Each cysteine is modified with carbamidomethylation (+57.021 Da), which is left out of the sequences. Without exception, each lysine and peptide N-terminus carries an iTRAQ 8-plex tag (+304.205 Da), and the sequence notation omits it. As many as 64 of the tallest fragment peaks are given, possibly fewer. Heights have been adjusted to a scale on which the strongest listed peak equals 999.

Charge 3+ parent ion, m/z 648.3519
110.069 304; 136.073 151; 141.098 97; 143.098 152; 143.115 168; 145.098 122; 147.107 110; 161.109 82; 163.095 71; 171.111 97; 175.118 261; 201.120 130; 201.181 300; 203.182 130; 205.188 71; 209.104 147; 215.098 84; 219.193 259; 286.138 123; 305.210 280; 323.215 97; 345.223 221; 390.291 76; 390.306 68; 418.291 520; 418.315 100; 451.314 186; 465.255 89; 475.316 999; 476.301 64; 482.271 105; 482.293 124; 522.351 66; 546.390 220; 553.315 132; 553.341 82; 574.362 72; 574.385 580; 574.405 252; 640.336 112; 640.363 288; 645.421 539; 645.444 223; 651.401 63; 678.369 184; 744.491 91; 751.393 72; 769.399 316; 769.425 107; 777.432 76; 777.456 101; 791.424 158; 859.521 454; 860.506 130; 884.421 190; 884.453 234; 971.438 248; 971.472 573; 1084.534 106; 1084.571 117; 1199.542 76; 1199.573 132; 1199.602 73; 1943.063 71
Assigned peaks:
110.069 immonium H
171.111 internal VA
175.118 y1
209.104 internal AH
286.138 internal AVD
305.210 tag ion
345.223 y3
390.306 a1
418.291 b1
465.255 y4-NH3
475.316 b2
546.390 a3
553.315 y5
574.385 b3
645.421 b4
744.491 b5
751.393 y7-H2O
769.399 y7
859.521 b6
884.421 y8
971.438 y9
1084.534 y10
1199.573 y11
Peptide: IGVAVDLSDESAHAVR
Certainty: 0.99
Alternative assignments: nothing close
Chemical formula: C76[13C]7H139N24[15N]O28; Calculated mass: 1942.0427 Da; Precursor error: -4.5 ppm; Intensity explained: 52%; Bonds covered: 12 of 15; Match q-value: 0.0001; Protein's organism: Arachis hypogaea; Observed mass: 1942.034 Da

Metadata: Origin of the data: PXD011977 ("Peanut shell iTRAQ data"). Sample from Arachis hypogaea. The sample: run type: fraction series; material: shell; extract: high-pH reversed-phase peptide fraction; itraq channels: mixed treatment conditions. For digestion, trypsin was used. Mass spectrometer used: TripleTOF 5600.